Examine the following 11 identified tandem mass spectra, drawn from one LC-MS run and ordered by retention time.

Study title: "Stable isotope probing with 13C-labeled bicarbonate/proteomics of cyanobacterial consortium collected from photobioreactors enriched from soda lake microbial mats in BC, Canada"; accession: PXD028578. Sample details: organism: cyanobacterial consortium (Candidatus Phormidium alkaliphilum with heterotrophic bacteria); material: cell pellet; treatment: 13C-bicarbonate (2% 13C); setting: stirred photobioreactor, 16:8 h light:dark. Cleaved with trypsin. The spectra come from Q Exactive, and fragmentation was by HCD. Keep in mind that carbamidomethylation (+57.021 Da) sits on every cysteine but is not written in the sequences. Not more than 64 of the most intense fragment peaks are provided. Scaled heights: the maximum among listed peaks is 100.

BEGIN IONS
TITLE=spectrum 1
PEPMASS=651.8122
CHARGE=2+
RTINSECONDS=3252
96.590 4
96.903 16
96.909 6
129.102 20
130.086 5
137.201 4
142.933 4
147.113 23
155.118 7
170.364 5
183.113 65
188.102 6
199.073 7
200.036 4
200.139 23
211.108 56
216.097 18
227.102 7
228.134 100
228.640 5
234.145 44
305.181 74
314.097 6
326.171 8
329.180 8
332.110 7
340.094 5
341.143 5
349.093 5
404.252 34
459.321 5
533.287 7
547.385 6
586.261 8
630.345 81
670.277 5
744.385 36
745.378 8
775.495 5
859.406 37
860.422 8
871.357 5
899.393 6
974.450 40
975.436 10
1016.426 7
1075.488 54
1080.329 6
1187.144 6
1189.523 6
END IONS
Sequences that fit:
- LNTDDNPEVASK: secure, 99%
Calculated monoisotopic mass: 1301.6099 Da | Precursor error: -0.1 ppm | Matched intensity: 77%
Marked peaks:
147.113	y1
234.145	y2
305.181	y3
404.252	y4
533.287	y5
630.345	y6
744.385	y7
859.406	y8
974.450	y9
1075.488	y10
1189.523	y11
228.134	b2
329.180	b3
129.102	y1-H2O
130.086	y1-NH3
586.261	y11-H2O^2+
211.108	b2-NH3
200.139	a2
188.102	internal-NT-CO
216.097	internal-NT
227.102	internal-PE
314.097	internal-TDD-H2O
326.171	internal-PEV
332.110	internal-TDD
341.143	internal-NPE

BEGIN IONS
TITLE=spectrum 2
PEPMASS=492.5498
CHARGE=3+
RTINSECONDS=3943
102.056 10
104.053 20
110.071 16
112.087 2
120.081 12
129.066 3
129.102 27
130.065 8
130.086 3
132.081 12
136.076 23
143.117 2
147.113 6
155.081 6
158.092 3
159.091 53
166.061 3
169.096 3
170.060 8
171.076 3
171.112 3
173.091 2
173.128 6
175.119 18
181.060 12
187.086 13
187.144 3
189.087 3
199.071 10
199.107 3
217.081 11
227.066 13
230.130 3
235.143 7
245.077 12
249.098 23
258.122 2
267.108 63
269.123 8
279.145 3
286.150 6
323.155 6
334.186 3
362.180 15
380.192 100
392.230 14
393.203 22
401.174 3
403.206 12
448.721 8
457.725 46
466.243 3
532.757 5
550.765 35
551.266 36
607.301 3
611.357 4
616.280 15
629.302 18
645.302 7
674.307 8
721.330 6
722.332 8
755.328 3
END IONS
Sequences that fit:
- EDMWERPEGGGGR: secure, 99%
Calculated monoisotopic mass: 1474.6259 Da | Precursor error: +1.1 ppm | Matched intensity: 41%
Marked peaks:
175.119	y1
403.206	y5
629.302	y7
393.203	y8^2+
457.725	y9^2+
550.765	y10^2+
616.280	y11^2+
245.077	b2
158.092	y1-NH3
448.721	y9-H2O^2+
227.066	b2-H2O
102.056	a1
217.081	a2
104.053	immonium M
112.087	immonium R-NH3
159.091	immonium W
551.266	y10^2+ M+1

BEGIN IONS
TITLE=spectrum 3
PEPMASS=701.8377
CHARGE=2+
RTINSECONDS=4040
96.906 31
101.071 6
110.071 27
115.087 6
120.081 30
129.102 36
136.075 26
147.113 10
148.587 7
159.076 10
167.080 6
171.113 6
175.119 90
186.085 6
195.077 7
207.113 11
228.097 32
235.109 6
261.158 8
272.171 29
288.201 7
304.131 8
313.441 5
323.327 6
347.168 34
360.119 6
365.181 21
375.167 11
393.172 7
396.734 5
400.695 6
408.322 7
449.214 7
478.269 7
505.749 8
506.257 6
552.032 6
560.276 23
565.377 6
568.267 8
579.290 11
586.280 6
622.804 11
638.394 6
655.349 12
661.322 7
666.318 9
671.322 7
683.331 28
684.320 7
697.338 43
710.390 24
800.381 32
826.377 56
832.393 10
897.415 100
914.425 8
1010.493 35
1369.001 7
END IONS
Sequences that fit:
- ASSFLAEHNVGDR: secure, 99%
Calculated monoisotopic mass: 1401.6637 Da | Precursor error: -2.0 ppm | Matched intensity: 59%
Marked peaks:
175.119	y1
347.168	y3
560.276	y5
697.338	y6
826.377	y7
897.415	y8
449.214	y8^2+
1010.493	y9
505.749	y9^2+
579.290	y10^2+
622.804	y11^2+
666.318	y12^2+
159.076	b2
393.172	b4
506.257	b5
228.097	b3-H2O
375.167	b4-H2O
365.181	a4
207.113	internal-SF-CO
235.109	internal-SF
261.158	internal-FL
110.071	immonium H
120.081	immonium F

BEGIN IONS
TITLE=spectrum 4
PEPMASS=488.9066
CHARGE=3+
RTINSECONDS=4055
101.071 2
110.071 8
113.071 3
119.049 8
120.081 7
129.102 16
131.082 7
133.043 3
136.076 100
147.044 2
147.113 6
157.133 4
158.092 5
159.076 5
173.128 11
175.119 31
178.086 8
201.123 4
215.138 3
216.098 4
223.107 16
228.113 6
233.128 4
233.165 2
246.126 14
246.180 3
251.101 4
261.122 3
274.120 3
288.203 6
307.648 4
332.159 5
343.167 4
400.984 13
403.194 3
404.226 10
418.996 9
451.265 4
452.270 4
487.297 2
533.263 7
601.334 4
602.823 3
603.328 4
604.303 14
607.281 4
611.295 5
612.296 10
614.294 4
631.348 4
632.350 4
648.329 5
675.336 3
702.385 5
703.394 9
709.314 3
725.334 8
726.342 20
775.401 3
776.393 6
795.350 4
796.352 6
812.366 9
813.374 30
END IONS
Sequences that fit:
- GTPYAAQTAAESAAR: secure, 99%
Calculated monoisotopic mass: 1463.7005 Da | Precursor error: -1.7 ppm | Matched intensity: 37%
Marked peaks:
175.119	y1
404.226	y4
533.263	y5
604.303	y6
675.336	y7
776.393	y8
159.076	b2
158.092	y1-NH3
131.082	a2
332.159	internal-PYA
403.194	internal-PYAA
101.071	immonium Q
136.076	immonium Y

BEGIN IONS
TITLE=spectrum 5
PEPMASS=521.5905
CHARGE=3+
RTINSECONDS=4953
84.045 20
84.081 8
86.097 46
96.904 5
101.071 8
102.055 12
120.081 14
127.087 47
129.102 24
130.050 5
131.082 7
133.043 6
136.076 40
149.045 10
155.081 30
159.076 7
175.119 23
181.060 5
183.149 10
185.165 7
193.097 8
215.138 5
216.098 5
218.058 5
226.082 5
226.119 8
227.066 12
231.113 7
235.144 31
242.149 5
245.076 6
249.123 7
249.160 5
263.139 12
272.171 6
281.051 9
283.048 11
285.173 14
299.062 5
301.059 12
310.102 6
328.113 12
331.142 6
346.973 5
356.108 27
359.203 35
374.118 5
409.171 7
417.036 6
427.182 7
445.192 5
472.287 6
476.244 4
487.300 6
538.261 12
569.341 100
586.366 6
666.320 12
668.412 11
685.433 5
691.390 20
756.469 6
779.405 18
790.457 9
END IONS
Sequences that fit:
- GPAGCCGLVGFKPSR: secure, 99%
Calculated monoisotopic mass: 1561.7494 Da | Precursor error: +0.2 ppm | Matched intensity: 30%
Marked peaks:
175.119	y1
359.203	y3
487.300	y4
691.390	y6
790.457	y7
155.081	b2
226.119	b3
127.087	a2
331.142	internal-CGL
84.081	immonium K-NH3
86.097	immonium L/I
120.081	immonium F
133.043	immonium C(cam)

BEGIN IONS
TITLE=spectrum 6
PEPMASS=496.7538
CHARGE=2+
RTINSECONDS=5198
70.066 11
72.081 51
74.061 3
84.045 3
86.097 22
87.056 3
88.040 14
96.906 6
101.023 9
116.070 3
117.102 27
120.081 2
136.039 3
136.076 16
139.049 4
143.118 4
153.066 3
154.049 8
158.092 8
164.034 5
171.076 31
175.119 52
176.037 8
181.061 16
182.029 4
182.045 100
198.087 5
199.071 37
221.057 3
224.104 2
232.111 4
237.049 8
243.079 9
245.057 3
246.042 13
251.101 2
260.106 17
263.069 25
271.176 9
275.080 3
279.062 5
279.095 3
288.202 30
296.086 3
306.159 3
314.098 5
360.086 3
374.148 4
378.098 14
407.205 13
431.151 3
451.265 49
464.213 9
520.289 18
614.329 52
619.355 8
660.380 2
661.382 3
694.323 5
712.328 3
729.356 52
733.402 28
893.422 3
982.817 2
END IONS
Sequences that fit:
- VCNVLTMR: secure, 99%
Calculated monoisotopic mass: 991.4943 Da | Precursor error: -1.3 ppm | Matched intensity: 27%
Marked peaks:
175.119	y1
306.159	y2
407.205	y3
520.289	y4
619.355	y5
733.402	y6
893.422	y7
260.106	b2
374.148	b3
158.092	y1-NH3
232.111	a2
72.081	immonium V
74.061	immonium T
86.097	immonium L/I
87.056	immonium N
Probable second peptide in the scan: DM(+15.99)DYYLR, charge 2, m/z 496.21; its peaks: b2 263.069, y2 288.202, b3 378.098, y3 451.265, y4 614.329, y5 729.356

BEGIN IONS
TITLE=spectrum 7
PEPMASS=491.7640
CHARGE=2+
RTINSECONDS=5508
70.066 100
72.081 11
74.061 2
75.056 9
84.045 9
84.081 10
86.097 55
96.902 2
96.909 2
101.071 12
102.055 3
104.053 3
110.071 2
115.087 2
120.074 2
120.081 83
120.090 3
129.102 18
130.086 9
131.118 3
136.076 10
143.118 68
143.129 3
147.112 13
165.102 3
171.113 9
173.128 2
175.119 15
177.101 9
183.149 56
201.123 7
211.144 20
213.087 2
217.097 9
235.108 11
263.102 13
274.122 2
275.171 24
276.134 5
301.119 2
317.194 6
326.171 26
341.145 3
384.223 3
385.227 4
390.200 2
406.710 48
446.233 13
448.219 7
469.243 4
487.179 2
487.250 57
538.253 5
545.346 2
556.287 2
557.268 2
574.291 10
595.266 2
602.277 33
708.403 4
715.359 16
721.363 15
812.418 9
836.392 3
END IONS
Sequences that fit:
- GIPLDPDGAK: secure, 99%
Calculated monoisotopic mass: 981.5131 Da | Precursor error: +0.3 ppm | Matched intensity: 66%
Marked peaks:
147.112	y1
275.171	y3
390.200	y4
487.250	y5
602.277	y6
715.359	y7
812.418	y8
406.710	y8^2+
171.113	b2
129.102	y1-H2O
130.086	y1-NH3
201.123	y2-NH3
469.243	y5-H2O
143.118	a2
183.149	internal-IP-CO
211.144	internal-IP
213.087	internal-DP
326.171	internal-PLD
341.145	internal-PDGA
538.253	internal-PLDPD
70.066	immonium P
84.081	immonium K-NH3
86.097	immonium L/I

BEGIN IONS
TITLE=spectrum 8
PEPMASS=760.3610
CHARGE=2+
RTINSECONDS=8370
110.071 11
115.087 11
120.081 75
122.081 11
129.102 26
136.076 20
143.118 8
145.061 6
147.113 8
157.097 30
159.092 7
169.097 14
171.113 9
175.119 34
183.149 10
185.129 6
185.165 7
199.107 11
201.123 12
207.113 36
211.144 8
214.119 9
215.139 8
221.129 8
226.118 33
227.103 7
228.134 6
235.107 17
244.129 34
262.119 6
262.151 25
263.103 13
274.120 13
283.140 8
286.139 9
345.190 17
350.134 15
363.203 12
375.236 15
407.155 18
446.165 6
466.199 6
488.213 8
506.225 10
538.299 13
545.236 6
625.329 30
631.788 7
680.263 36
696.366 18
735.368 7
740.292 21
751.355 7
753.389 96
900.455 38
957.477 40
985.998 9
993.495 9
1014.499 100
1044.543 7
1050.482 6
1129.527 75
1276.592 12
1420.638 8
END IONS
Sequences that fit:
- VGSFDGGFGASYLSR: secure, 99%
Calculated monoisotopic mass: 1518.7103 Da | Precursor error: -1.9 ppm | Matched intensity: 72%
Marked peaks:
175.119	y1
262.151	y2
375.236	y3
538.299	y4
625.329	y5
696.366	y6
753.389	y7
900.455	y8
957.477	y9
1014.499	y10
1129.527	y11
1276.592	y12
1420.638	y14
157.097	b2
244.129	b3
506.225	b5
226.118	b3-H2O
488.213	b5-H2O
545.236	b6-H2O
129.102	a2
751.355	prec-H2O^2+
145.061	internal-GS
201.123	internal-LS
207.113	internal-SF-CO
235.107	internal-SF
262.119	internal-GGF
263.103	internal-FD
350.134	internal-SFD
407.155	internal-GSFD
120.081	immonium F
136.076	immonium Y

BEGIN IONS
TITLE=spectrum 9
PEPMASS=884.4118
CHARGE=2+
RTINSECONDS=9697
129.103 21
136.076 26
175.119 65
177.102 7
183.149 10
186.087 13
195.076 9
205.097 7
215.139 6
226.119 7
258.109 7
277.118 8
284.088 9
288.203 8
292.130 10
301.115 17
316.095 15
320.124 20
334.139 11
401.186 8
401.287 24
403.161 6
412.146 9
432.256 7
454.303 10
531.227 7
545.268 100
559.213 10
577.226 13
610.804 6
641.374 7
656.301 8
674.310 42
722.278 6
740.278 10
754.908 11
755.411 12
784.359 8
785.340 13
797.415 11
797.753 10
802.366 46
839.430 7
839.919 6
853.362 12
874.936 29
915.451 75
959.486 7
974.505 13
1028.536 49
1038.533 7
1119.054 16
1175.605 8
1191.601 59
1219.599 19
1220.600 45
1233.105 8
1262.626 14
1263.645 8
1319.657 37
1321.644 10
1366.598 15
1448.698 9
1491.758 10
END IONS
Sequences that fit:
- DGFEGAYLLQEPGTDR: secure, 99%
Calculated monoisotopic mass: 1766.8111 Da | Precursor error: -1.2 ppm | Matched intensity: 58%
Marked peaks:
175.119	y1
545.268	y5
674.310	y6
802.366	y7
915.451	y8
1028.536	y9
1191.601	y10
1262.626	y11
1319.657	y12
1448.698	y13
320.124	b3
577.226	b6
656.301	y6-H2O
784.359	y7-H2O
785.340	y7-NH3
559.213	b6-H2O
722.278	b7-H2O
292.130	a3
177.102	internal-GF-CO
205.097	internal-GF
258.109	internal-QE
277.118	internal-FE
334.139	internal-GFE
136.076	immonium Y

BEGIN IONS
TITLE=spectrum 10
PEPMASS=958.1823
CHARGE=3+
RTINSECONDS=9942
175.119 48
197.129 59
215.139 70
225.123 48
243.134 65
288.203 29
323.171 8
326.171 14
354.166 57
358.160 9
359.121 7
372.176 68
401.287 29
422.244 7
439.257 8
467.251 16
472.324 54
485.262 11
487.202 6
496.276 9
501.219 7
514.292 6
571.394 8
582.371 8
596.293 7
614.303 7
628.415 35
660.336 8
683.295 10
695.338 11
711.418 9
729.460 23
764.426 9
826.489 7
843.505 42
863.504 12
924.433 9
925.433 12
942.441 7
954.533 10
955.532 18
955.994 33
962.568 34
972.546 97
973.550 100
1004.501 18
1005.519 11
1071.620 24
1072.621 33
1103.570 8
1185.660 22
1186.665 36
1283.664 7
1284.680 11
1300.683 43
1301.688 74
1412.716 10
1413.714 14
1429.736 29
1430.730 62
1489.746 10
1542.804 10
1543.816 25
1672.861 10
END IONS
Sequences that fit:
- AEITVLHVVPPQVSADLVSEKLEEGGR: probable, 90%
Calculated monoisotopic mass: 2871.5342 Da | Precursor error: -3.2 ppm | Matched intensity: 13%
Marked peaks:
175.119	y1
660.336	y6
1004.501	y9
1103.570	y10
1489.746	y14
955.994	y18^2+
1005.519	y19^2+
514.292	b5
764.426	b7
863.504	b8
962.568	b9
496.276	b5-H2O

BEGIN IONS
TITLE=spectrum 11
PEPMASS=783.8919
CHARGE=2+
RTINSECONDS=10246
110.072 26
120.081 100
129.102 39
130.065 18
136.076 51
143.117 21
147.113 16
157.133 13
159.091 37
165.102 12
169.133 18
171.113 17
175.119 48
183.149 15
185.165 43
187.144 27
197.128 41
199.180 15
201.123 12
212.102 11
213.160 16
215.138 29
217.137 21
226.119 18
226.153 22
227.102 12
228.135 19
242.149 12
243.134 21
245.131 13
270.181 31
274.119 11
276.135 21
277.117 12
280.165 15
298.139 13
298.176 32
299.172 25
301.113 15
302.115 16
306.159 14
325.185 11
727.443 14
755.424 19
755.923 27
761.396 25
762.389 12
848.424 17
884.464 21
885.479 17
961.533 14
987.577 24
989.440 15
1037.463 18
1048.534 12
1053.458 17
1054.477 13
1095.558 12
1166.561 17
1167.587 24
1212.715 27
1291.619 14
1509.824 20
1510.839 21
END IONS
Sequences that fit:
- LVGMLSETDLM(+15.99)WR: probable, 85%
- something unlisted: outside chance, 15%
Calculated monoisotopic mass: 1565.7582 Da | Precursor error: +7.1 ppm | Matched intensity: 15%
Marked peaks:
175.119	y1
1053.458	y8
1166.561	y9
213.160	b2
270.181	b3
185.165	a2
159.091	immonium W